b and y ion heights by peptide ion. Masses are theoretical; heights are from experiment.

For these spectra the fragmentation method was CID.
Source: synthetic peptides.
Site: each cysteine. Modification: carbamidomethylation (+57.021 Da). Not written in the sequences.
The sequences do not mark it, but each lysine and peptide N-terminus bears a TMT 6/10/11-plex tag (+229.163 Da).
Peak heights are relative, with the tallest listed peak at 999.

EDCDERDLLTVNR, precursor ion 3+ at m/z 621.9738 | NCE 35
359.2128[20] "b_1+"; 388.2303[10] "y_3+"; 474.2397[140] "b_2+";
489.2780[50] "y_4+"; 493.7907[100] "y_8++"; 517.7242[20] "b_6++";
558.3120[999] "y_9++"; 575.2376[90] "b_7++"; 602.3621[50] "y_5+";
634.2704[10] "b_3+"; 688.3217[30] "b_9++"; 695.8408[110] "y_11++";
715.4461[80] "y_6+"; 738.8455[40] "b_10++"; 749.2974[839] "b_4+";
753.3543[20] "y_12++"; 788.3798[30] "b_11++"; 830.4730[50] "y_7+";
845.4012[110] "b_12++"; 878.3399[30] "b_5+"

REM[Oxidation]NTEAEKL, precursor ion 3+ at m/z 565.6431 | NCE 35
489.3598[500] "y_2+"; 539.2634[999] "b_7++"; 603.7847[250] "b_8++";
618.4024[250] "y_3+"; 689.4395[749] "y_4+"

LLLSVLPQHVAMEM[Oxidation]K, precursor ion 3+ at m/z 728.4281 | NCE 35
343.2543[73] "b_1+"; 376.2757[292] "y_1+"; 427.7193[268] "y_5++";
456.3383[73] "b_2+"; 477.2535[195] "y_6++"; 523.3112[171] "y_2+";
545.7830[244] "y_7++"; 569.4224[97] "b_3+"; 609.8123[49] "y_8++";
615.8922[926] "b_9++"; 652.3537[366] "y_3+"; 656.4544[122] "b_4+";
658.3386[414] "y_9++"; 665.4265[853] "b_10++"; 700.9450[560] "b_11++";
714.8807[97] "y_10++"; 755.5228[317] "b_5+"; 766.4652[292] "b_12++";
783.3942[366] "y_4+"; 807.9309[24] "y_12++"; 830.9865[366] "b_13++";
854.4313[999] "y_5+"; 864.4729[97] "y_13++"; 868.6069[975] "b_6+";
904.5042[171] "b_14++"; 921.0150[24] "y_14++"; 953.4998[292] "y_6+";
1090.5586[73] "y_7+"; 1093.7183[317] "b_8+"; 1315.6700[49] "y_9+"

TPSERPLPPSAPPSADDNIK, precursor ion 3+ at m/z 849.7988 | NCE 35
331.2179[170] "b_1+"; 376.2757[240] "y_1+"; 400.7268[50] "b_5++";
449.2532[20] "b_6++"; 489.3598[90] "y_2+"; 505.7953[90] "b_7++";
515.3027[20] "b_3+"; 544.7929[50] "y_8++"; 554.3217[70] "b_8++";
593.3193[999] "y_9++"; 602.8480[70] "b_9++"; 603.4027[729] "y_3+";
628.8378[30] "y_10++"; 644.3453[90] "b_4+"; 646.3640[240] "b_10++";
672.3538[40] "y_11++"; 681.8826[330] "b_11++"; 718.4297[460] "y_4+";
720.8802[40] "y_12++"; 730.4089[150] "b_12++"; 769.4066[230] "y_13++";
778.9354[40] "b_13++"; 800.4464[80] "b_5+"; 822.4514[110] "b_14++";
825.9487[20] "y_14++"; 833.4566[110] "y_5+"; 857.9699[40] "b_15++";
874.4750[10] "y_15++"; 904.4937[80] "y_6+"; 915.4834[350] "b_16++";
952.5256[200] "y_16++"; 972.9969[519] "b_17++"; 991.5258[100] "y_7+";
1010.5832[140] "b_7+"; 1030.0183[250] "b_18++"; 1060.5629[40] "y_18++";
1086.5603[150] "b_19++"; 1088.5785[240] "y_8+"; 1107.6360[10] "b_8+";
1109.0892[659] "y_19++"; 1185.6312[450] "y_9+"; 1256.6685[40] "y_10+";
1291.7208[60] "b_10+"; 1343.7004[30] "y_11+"; 1362.7579[390] "b_11+";
1440.7532[50] "y_12+"; 1537.8059[80] "y_13+"; 1747.9427[20] "y_15+";
1829.9595[20] "b_16+"

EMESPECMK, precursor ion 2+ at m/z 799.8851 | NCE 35
359.2128[290] "b_1+"; 376.2757[200] "y_1+"; 490.2533[240] "b_2+";
490.7408[20] "y_6++"; 507.3162[130] "y_2+"; 619.2959[849] "b_3+";
620.7823[90] "y_8++"; 667.3469[410] "y_3+"; 706.3279[649] "b_4+";
893.4422[999] "y_5+"; 932.4233[260] "b_6+"; 980.4742[979] "y_6+";
1092.4539[150] "b_7+"; 1109.5168[270] "y_7+"; 1223.4944[180] "b_8+";
1240.5574[460] "y_8+"

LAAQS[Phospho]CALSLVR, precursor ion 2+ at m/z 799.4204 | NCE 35
274.1874[50] "y_2+"; 343.2543[589] "b_1+"; 387.2714[160] "y_3+";
414.2914[440] "b_2+"; 474.3035[699] "y_4+"; 485.3285[380] "b_3+";
493.2305[20] "y_8++"; 557.2598[200] "y_9++"; 587.3875[290] "y_5+";
592.7783[60] "y_10++"; 613.3871[360] "b_4+"; 628.2969[60] "y_11++";
658.4246[210] "y_6+"; 780.3854[270] "b_5+"; 818.4553[999] "y_7+";
940.4161[50] "b_6+"; 985.4537[160] "y_8+"; 1011.4532[160] "b_7+";
1113.5122[80] "y_9+"; 1124.5372[370] "b_8+"; 1184.5493[170] "y_10+";
1211.5693[30] "b_9+"; 1255.5864[330] "y_11+"; 1324.6533[60] "b_10+";
1423.7218[330] "b_11+"

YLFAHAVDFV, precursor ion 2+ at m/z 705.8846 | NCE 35
265.1547[10] "y_2+"; 431.2447[340] "b_5++"; 453.2294[20] "y_8++";
466.7632[460] "b_6++"; 506.3176[20] "b_2+"; 516.2974[320] "b_7++";
550.2871[10] "y_5+"; 573.8109[999] "b_8++"; 647.3451[460] "b_9++";
653.3860[60] "b_3+"; 687.3461[70] "y_6+"; 724.4232[190] "b_4+";
758.3832[10] "y_7+"; 861.4821[110] "b_5+"; 932.5192[70] "b_6+";
1031.5875[20] "b_7+"